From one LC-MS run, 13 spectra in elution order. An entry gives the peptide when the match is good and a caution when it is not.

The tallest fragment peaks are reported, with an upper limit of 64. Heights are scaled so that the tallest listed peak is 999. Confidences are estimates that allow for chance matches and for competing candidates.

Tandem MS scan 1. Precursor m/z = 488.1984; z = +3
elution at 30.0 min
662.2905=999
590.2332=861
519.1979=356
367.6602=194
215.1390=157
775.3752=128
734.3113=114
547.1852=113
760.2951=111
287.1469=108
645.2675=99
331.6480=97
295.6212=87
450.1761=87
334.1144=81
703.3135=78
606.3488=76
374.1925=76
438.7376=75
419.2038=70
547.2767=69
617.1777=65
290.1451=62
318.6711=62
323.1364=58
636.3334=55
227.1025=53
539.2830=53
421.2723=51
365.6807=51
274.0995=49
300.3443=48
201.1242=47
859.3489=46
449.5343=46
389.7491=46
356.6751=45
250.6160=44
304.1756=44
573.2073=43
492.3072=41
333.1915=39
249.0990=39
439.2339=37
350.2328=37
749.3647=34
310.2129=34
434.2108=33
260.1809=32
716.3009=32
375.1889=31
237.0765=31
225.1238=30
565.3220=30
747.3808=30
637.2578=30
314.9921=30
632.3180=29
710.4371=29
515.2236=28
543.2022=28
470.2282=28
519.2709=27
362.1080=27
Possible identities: {"FRDQDLAS(ph)C(cam)DR": 0.99}
Monoisotopic mass: 1461.5708 Da; Mass error: +1.8 ppm; Bonds covered: 7 of 10; Taxon: Homo sapiens; Measured neutral mass: 1461.573 Da
Assignments: 287.1469 b2-NH3 | 290.1451 y2 | 295.6212 y5-H3PO4++ | 304.1756 b2 | 323.1364 b5-NH3++ | 331.6480 b5++ | 419.2038 b3 | 450.1761 y3 | 515.2236 internal RDQD | 519.1979 y4-H3PO4 | 590.2332 y5-H3PO4 | 617.1777 y4 | 645.2675 b5-NH3 | 662.2905 b5 | 703.3135 y6-H3PO4 | 747.3808 a6 | 775.3752 b6

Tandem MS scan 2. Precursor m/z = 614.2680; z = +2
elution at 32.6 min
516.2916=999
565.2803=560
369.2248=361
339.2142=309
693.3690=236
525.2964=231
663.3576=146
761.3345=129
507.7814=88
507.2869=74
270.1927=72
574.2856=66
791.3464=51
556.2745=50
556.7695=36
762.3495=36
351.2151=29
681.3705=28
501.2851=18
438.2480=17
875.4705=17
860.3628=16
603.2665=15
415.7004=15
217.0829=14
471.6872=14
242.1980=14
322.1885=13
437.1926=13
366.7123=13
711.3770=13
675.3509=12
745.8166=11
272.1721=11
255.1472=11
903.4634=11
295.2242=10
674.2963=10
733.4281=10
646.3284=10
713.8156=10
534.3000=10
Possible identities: {"RLS(ph)PSAS(ph)PPR": 0.60, "RLS(ph)PS(ph)ASPPR": 0.35}
The peaks do not settle the modification site.
Taxon: Homo sapiens; Measured neutral mass: 1226.521 Da
Assignments, taking the likeliest candidate: 242.1980 a2 | 255.1472 y2-NH3 | 270.1927 b2 | 272.1721 y2 | 339.2142 b3-H3PO4 | 351.2151 y3-H2O | 369.2248 y3 | 437.1926 b3 | 438.2480 y4-H3PO4 | 565.2803 prec-H3PO4++ | 603.2665 b5-H2O | 674.2963 b6-H2O | 693.3690 y7-H3PO4 | 761.3345 b7-H3PO4 | 791.3464 y7 | 860.3628 y8-H3PO4

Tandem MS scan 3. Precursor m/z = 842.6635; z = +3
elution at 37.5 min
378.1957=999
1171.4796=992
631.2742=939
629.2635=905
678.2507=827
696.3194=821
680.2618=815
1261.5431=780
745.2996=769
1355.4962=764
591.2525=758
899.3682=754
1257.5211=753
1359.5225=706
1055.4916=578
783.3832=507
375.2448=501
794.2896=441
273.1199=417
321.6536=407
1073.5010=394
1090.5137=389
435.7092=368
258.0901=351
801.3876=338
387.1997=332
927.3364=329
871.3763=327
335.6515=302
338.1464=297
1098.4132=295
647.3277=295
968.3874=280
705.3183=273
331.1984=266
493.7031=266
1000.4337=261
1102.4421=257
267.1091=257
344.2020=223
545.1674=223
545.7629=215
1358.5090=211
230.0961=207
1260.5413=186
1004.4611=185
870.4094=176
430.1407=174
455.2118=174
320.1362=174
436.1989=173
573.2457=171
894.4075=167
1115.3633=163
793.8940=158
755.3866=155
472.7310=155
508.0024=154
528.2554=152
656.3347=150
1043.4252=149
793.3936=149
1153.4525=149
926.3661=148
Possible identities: {"HEAPSS(ph)PISGQPC(cam)GDDQNAS(ph)PSK": 0.75, "HEAPS(ph)SPISGQPC(cam)GDDQNAS(ph)PSK": 0.15}
The peaks do not settle the modification site.
Taxon: Homo sapiens; Measured neutral mass: 2524.969 Da
Assignments, taking the likeliest candidate: 267.1091 b2 | 273.1199 internal SGQ | 320.1362 b3-H2O | 331.1984 y3 | 338.1464 b3 | 430.1407 internal PC(cam)GD | 493.7031 b9++ | 545.1674 internal PC(cam)GDD | 591.2525 b6-H3PO4 | 629.2635 y12-H3PO4++ | 678.2507 y12++ | 801.3876 b8-H3PO4 | 871.3763 a8 | 899.3682 b8 | 926.3661 y8 | 968.3874 b9-H2O | 1000.4337 y10-H3PO4 | 1043.4252 b10 | 1073.5010 b11-H3PO4 | 1098.4132 y10 | 1171.4796 b11 | 1257.5211 y12-H3PO4 | 1355.4962 y12

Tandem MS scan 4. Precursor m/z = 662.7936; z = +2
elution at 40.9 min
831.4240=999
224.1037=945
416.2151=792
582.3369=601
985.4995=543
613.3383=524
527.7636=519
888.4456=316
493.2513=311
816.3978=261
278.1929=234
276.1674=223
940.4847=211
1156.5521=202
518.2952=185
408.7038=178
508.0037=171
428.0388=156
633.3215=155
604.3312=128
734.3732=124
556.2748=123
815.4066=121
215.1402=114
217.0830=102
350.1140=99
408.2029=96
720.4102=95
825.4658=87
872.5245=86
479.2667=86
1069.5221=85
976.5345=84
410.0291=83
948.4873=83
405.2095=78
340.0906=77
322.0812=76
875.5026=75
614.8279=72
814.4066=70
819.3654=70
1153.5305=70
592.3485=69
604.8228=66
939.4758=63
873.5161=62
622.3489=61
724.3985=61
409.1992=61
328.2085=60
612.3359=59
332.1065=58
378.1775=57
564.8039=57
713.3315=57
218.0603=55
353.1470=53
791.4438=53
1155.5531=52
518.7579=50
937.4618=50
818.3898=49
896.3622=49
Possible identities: {"ATS(ph)PGPTDLETR": 0.98}
Monoisotopic mass: 1323.5708 Da; Mass error: +1.4 ppm; Bonds covered: 8 of 11; Taxon: Homo sapiens; Measured neutral mass: 1323.573 Da
Assignments: 217.0830 internal TD | 276.1674 y2 | 322.0812 b3-H2O | 340.0906 b3 | 405.2095 y3 | 416.2151 y7++ | 493.2513 y9++ | 518.2952 y4 | 527.7636 y10-H3PO4++ | 633.3215 y5 | 734.3732 y6 | 831.4240 y7 | 888.4456 y8 | 985.4995 y9

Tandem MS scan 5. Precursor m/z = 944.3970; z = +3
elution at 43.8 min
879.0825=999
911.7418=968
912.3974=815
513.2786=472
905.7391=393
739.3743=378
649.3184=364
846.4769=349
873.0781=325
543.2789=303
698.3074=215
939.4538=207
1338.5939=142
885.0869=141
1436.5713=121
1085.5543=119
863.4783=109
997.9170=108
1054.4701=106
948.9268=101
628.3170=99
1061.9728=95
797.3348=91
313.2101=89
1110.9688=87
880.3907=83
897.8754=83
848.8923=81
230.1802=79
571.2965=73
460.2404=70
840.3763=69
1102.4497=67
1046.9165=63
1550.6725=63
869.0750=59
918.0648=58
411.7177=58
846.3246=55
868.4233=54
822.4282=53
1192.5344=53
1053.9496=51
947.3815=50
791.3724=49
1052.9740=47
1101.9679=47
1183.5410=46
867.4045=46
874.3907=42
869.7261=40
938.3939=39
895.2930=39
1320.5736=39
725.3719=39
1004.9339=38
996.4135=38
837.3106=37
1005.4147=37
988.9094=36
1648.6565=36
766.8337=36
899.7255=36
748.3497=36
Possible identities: {"RREEGPPPPS(ph)PDGASS(ph)DAEPEPPSGR": 0.65, "RREEGPPPPS(ph)PDGAS(ph)SDAEPEPPSGR": 0.35}
The peaks do not settle the modification site.
Taxon: Homo sapiens; Measured neutral mass: 2830.169 Da
Assignments, taking the likeliest candidate: 313.2101 b2 | 411.7177 b7++ | 460.2404 b8++ | 513.2786 y5 | 543.2789 b10-H3PO4++ | 571.2965 b4 | 628.3170 b5 | 649.3184 b12-H3PO4++ | 698.3074 b12++ | 725.3719 b6 | 739.3743 y7 | 797.3348 b15-NH3++ | 822.4282 b7 | 868.4233 y8 | 897.8754 b17-H3PO4++ | 911.7418 prec-H3PO4+++ | 938.3939 prec-H2O+++ | 939.4538 y9 | 997.9170 b19-H3PO4++ | 1046.9165 b19++ | 1054.4701 y10 | 1085.5543 b10-H3PO4 | 1102.4497 y21++ | 1110.9688 b21-H3PO4++ | 1183.5410 b10 | 1338.5939 y14-H3PO4 | 1436.5713 y14 | 1550.6725 y16-H3PO4 | 1648.6565 y16

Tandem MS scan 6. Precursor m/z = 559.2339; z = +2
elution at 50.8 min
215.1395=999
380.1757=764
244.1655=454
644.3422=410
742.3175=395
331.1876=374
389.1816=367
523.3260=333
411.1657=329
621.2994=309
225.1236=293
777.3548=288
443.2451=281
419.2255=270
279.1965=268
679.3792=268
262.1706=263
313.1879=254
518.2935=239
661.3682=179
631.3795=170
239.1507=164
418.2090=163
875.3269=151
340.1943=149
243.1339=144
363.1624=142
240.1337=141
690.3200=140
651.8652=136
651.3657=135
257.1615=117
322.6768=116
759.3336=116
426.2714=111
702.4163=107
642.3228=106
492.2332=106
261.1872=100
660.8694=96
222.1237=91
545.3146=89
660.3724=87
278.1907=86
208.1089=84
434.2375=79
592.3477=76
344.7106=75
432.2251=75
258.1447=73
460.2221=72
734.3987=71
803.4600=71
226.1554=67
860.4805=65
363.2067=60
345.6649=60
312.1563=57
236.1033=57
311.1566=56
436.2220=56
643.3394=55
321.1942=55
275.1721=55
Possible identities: {"ELSS(ph)PIS(ph)PK": 0.98}
Monoisotopic mass: 1116.4505 Da; Mass error: +2.4 ppm; Bonds covered: 4 of 8; Taxon: Homo sapiens; Measured neutral mass: 1116.453 Da
Assignments: 215.1395 a2 | 225.1236 b2-H2O | 226.1554 y2-H2O | 243.1339 b2 | 244.1655 y2 | 262.1706 y5-H3PO4++ | 311.1566 y5++ | 312.1563 b3-H2O | 313.1879 y3-H3PO4 | 345.6649 y6-H3PO4++ | 389.1816 y7-H3PO4++ | 411.1657 y3 | 426.2714 y4-H3PO4 | 523.3260 y5-H3PO4 | 621.2994 y5 | 690.3200 y6-H3PO4 | 777.3548 y7-H3PO4 | 875.3269 y7

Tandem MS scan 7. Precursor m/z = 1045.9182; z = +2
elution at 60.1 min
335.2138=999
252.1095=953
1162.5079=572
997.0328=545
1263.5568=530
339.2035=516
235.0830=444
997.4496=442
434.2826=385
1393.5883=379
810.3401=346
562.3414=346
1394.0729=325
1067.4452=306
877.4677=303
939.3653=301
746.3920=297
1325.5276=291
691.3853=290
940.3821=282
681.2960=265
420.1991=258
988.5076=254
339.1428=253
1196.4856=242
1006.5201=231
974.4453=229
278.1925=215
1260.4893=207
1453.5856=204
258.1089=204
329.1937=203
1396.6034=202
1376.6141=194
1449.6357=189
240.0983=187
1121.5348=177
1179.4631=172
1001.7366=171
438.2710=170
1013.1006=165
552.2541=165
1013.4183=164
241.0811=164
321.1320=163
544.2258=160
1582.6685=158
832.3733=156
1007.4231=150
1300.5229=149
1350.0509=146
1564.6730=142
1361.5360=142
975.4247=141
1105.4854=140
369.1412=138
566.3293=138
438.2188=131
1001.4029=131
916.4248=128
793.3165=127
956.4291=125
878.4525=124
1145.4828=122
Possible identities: {"LAEDDWTGMES(ph)EEENKK": 0.90}
Monoisotopic mass: 2089.8187 Da; Mass error: +1.5 ppm; Bonds covered: 3 of 16; Taxon: Homo sapiens; Measured neutral mass: 2089.822 Da
Assignments: 544.2258 b5 | 940.3821 y16-H3PO4++ | 974.4453 y8-H3PO4 | 1001.4029 b9-H2O | 1105.4854 y9-H3PO4 | 1162.5079 y10-H3PO4 | 1260.4893 y10 | 1263.5568 y11-H3PO4 | 1361.5360 y11 | 1449.6357 y12-H3PO4 | 1564.6730 y13-H3PO4

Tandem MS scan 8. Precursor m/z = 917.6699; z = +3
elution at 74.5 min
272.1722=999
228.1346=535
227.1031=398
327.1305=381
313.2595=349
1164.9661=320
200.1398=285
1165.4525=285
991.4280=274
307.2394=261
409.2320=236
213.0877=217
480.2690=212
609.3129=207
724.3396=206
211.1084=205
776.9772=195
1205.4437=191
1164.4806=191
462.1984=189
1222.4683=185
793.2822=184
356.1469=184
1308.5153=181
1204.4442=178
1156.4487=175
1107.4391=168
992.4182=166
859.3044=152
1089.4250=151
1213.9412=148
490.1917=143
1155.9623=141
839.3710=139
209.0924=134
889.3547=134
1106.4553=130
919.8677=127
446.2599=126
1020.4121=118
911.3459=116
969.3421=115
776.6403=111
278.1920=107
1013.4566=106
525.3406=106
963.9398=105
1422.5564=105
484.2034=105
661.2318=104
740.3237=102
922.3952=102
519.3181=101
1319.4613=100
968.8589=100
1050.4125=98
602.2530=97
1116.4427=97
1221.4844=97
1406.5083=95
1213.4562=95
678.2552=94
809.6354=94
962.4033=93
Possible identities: {"INPDNYGMDLNSDDS(ph)T(ph)DDEAHPR": 0.85, "INPDNYGMDLNS(ph)DDST(ph)DDEAHPR": 0.10}
The peaks do not settle the modification site.
Monoisotopic mass: 2749.9841 Da; Mass error: +1.4 ppm; Bonds covered: 9 of 22; Taxon: Homo sapiens; Measured neutral mass: 2749.988 Da
Assignments, taking the likeliest candidate: 200.1398 a2 | 211.1084 b2-NH3 | 228.1346 b2 | 272.1722 y2 | 327.1305 internal NPD | 409.2320 y3 | 480.2690 y4 | 490.1917 internal PDNY | 609.3129 y5 | 678.2552 internal PDNYGM | 724.3396 y6 | 839.3710 y7 | 968.8589 y17-H3PO4++ | 992.4182 a9 | 1020.4121 b9 | 1213.4562 y21-H3PO4++ | 1319.4613 y22++

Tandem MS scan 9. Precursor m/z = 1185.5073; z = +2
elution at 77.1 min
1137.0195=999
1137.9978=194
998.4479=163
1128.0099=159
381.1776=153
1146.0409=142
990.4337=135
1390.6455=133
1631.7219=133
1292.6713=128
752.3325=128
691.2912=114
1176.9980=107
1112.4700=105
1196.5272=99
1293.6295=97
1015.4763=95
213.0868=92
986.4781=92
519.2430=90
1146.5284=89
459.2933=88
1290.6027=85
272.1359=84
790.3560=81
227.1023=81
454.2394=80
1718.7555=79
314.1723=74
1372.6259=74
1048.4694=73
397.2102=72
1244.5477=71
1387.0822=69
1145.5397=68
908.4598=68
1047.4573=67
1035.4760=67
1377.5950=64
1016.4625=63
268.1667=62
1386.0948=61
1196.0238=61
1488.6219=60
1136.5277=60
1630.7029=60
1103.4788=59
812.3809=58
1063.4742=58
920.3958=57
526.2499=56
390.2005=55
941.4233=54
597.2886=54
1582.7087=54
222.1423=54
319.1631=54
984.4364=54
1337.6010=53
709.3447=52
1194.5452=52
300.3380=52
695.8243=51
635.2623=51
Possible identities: {"RDS(ph)LTSPEDELGAEVGDEAGDK": 0.65, "RDSLTS(ph)PEDELGAEVGDEAGDK": 0.20, "RDSLT(ph)SPEDELGAEVGDEAGDK": 0.10}
The peaks do not settle the modification site.
Taxon: Homo sapiens; Measured neutral mass: 2369.000 Da
Assignments, taking the likeliest candidate: 272.1359 b2 | 319.1631 y3 | 390.2005 y4 | 454.2394 b4-H3PO4 | 519.2430 y5 | 635.2623 b5-H2O | 691.2912 y7 | 790.3560 y8 | 990.4337 y10 | 1047.4573 y11 | 1048.4694 y11 13C | 1063.4742 b21-H3PO4++ | 1112.4700 b21++ | 1136.5277 prec-H3PO4++ | 1176.9980 prec-NH3++ | 1630.7029 y16 | 1718.7555 b16-H2O

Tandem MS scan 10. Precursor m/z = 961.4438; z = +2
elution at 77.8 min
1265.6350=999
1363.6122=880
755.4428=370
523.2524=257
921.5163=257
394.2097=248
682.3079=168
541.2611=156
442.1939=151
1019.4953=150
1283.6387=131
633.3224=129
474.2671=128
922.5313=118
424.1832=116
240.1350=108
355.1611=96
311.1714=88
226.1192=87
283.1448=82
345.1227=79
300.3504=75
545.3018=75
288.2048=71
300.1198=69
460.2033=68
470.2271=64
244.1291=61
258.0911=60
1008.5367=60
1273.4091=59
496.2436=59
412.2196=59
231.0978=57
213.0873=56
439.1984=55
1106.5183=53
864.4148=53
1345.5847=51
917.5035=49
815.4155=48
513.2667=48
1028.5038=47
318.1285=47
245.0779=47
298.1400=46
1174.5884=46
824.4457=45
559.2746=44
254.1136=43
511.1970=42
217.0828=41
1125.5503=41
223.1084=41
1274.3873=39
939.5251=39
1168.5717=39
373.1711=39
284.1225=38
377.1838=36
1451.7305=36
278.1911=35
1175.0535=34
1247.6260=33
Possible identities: {"AATESVPC(cam)SPS(ph)PLAGEIR": 0.95}
Monoisotopic mass: 1920.8652 Da; Mass error: +4.1 ppm; Bonds covered: 10 of 17; Taxon: Homo sapiens; Measured neutral mass: 1920.873 Da
Assignments: 213.0873 internal TE-H2O | 217.0828 internal ES | 226.1192 b3-H2O | 231.0978 internal TE | 244.1291 b3 | 258.0911 internal PC(cam) | 288.2048 y2 | 300.1198 internal TES-H2O | 318.1285 internal TES | 345.1227 internal PC(cam)S | 355.1611 b4-H2O | 373.1711 b4 | 442.1939 b5-H2O | 460.2033 b5 | 474.2671 y4 | 541.2611 b6-H2O | 545.3018 y5 | 559.2746 b6 | 633.3224 y12-H3PO4++ | 682.3079 y12++ | 755.4428 y7 | 921.5163 y9-H3PO4 | 1008.5367 y10-H3PO4 | 1019.4953 y9 | 1106.5183 y10 | 1168.5717 y11-H3PO4 | 1265.6350 y12-H3PO4 | 1345.5847 y12-H2O | 1363.6122 y12 | 1451.7305 y14-H3PO4

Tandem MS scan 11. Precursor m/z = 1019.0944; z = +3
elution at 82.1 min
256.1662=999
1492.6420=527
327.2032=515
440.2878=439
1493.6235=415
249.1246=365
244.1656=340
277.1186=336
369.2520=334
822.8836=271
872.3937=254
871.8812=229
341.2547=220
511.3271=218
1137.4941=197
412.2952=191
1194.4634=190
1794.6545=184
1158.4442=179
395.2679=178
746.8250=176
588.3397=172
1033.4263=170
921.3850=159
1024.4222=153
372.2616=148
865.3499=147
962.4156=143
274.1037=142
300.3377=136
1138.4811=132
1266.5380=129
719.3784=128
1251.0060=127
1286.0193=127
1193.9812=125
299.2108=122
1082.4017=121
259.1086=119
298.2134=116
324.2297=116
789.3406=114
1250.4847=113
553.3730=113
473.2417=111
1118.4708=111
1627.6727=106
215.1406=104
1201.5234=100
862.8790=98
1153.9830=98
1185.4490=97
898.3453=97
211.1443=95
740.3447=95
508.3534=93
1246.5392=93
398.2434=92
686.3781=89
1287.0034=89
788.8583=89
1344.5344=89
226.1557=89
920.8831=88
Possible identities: {"LAALALAS(ph)S(ph)ENSSSTPEEC(cam)EEMSEKPK": 0.10, "LAALALAS(ph)SENSSST(ph)PEEC(cam)EEMSEKPK": 0.10, "LAALALAS(ph)SENSS(ph)STPEEC(cam)EEMSEKPK": 0.10, "LAALALAS(ph)SENS(ph)SSTPEEC(cam)EEMSEKPK": 0.05, "something else": 0.65}
The peaks do not settle the modification site.
Measured neutral mass: 3054.261 Da
Assignments, taking the likeliest candidate: 226.1557 y2-H2O | 244.1656 y2 | 256.1662 b3 | 298.2134 internal LAL | 327.2032 internal AALA | 341.2547 a4 | 369.2520 b4 | 372.2616 y3 | 412.2952 a5 | 440.2878 b5 | 553.3730 b6 | 588.3397 y5 | 719.3784 y6 | 746.8250 y12++ | 1137.4941 y9 | 1266.5380 y10 | 1492.6420 y12

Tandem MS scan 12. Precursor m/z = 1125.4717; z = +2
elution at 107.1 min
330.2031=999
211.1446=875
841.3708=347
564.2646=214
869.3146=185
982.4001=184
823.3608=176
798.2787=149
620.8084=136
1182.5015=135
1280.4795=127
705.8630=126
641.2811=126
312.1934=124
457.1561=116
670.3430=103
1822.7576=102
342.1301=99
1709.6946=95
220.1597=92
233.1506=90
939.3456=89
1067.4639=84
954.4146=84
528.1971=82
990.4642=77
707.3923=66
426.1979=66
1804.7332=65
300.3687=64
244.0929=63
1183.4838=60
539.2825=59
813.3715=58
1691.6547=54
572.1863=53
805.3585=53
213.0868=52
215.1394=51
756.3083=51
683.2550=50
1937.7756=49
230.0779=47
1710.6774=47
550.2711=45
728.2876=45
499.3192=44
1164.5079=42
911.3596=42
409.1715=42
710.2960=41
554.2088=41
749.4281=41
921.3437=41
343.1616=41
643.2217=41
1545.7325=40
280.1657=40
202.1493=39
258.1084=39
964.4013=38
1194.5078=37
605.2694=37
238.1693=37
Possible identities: {"ATGEGGAS(ph)DLPEDPDEDAIPIT": 0.90}
Monoisotopic mass: 2248.9260 Da; Mass error: +1.2 ppm; Bonds covered: 4 of 21; Taxon: Homo sapiens; Measured neutral mass: 2248.929 Da
Assignments: 215.1394 y2-H2O | 233.1506 y2 | 244.0929 internal GEG | 312.1934 y3-H2O | 330.2031 y3 | 342.1301 internal PED | 457.1561 internal EDPD | 528.1971 internal PDEDA | 554.2088 internal PEDPD | 641.2811 internal PDEDAI | 683.2550 internal PEDPDE | 728.2876 b9-H3PO4 | 841.3708 b10-H3PO4 | 921.3437 b10-H2O | 939.3456 b10 | 1067.4639 b12-H3PO4 | 1182.5015 b13-H3PO4 | 1280.4795 b13 | 1709.6946 b18-H3PO4 | 1822.7576 b19-H3PO4

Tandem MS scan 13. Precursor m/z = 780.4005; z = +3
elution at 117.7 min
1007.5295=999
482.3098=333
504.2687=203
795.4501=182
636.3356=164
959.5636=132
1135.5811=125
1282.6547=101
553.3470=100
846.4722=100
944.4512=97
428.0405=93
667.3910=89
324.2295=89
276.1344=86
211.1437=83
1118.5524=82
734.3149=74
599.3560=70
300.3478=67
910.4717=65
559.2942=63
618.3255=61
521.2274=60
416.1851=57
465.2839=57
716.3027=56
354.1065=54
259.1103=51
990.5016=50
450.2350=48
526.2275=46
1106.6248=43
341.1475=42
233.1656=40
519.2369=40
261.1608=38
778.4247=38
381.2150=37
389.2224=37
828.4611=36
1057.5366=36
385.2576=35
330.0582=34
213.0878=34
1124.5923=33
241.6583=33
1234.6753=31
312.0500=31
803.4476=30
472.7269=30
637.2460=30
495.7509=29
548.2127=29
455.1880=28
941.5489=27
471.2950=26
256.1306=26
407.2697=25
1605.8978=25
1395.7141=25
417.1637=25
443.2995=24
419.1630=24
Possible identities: {"SVS(ph)PSPVPLLFQPDQNAPPIR": 0.55, "S(ph)VSPSPVPLLFQPDQNAPPIR": 0.35, "SVSPS(ph)PVPLLFQPDQNAPPIR": 0.05}
The peaks do not settle the modification site.
Measured neutral mass: 2338.180 Da
Assignments, taking the likeliest candidate: 211.1437 internal PL | 213.0878 internal PD | 233.1656 internal LF-CO | 241.6583 y4++ | 256.1306 b3-H3PO4 | 261.1608 internal LF | 276.1344 internal FQ | 324.2295 internal PLL | 341.1475 internal QPD | 354.1065 b3 | 381.2150 internal PSPV | 385.2576 y3 | 389.2224 internal LFQ | 407.2697 internal PVPL | 455.1880 internal PDQN | 465.2839 y4-NH3 | 471.2950 internal PLLF | 482.3098 y4 | 495.7509 y9-NH3++ | 504.2687 y9++ | 526.2275 internal PDQNA | 553.3470 y5 | 559.2942 y10-H2O++ | 599.3560 internal PLLFQ | 636.3356 b7-H3PO4 | 667.3910 y6 | 716.3027 b7-H2O | 734.3149 b7 | 778.4247 y7-NH3 | 795.4501 y7 | 803.4476 y14++ | 846.4722 b9-H3PO4 | 910.4717 y8 | 944.4512 b9 | 959.5636 b10-H3PO4 | 990.5016 y9-NH3 | 1007.5295 y9 | 1057.5366 b10 | 1106.6248 b11-H3PO4 | 1118.5524 y10-NH3 | 1135.5811 y10 | 1234.6753 b12-H3PO4 | 1282.6547 y11

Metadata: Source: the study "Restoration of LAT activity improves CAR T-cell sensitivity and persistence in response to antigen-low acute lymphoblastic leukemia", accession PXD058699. Taxonomy: Homo sapiens. Sample conditions: strain: Jurkat (CD22BBz CAR clone) co-incubated with NALM6; material: cells; time: 15 min co-incubation; extract: phosphopeptides (TiO2 and Fe-NTA enrichment); fraction: high pH fraction 6. Protein cleavage by trypsin. Instrument: Q Exactive HF-X, HCD.